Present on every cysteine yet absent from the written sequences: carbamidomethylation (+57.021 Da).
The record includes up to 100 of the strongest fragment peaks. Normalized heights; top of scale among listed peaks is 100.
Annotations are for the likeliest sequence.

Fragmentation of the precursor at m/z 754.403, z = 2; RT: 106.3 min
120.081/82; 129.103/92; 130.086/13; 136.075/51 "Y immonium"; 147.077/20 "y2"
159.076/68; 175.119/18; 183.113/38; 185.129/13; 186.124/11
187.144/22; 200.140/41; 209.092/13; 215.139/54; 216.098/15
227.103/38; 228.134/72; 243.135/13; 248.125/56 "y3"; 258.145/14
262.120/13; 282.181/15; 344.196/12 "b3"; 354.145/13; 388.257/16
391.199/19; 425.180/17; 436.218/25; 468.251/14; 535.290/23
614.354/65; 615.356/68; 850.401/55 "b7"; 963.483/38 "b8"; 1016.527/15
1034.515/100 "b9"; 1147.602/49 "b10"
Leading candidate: KSQYLDDIAILTGA, probability 0.99
Chemical formula: C67H110N16O23
Intensity explained: 29%
Bond coverage: 7 of 13
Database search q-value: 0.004
Observed mass: 1506.791 Da
Cleavage: one end was not made by the enzyme

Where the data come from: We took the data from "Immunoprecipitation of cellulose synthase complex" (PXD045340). The analysed material came from Arabidopsis thaliana. Sample conditions: material: seedlings; genotype: expressing LTi6b-GFP; treatment: control bait LTi6b-GFP; time: 10 days old; extract: GFP-Trap immunoprecipitation, on-bead trypsin digest. Digestion of the proteins employed trypsin. The instrument in this experiment was Q Exactive; ions were fragmented by HCD.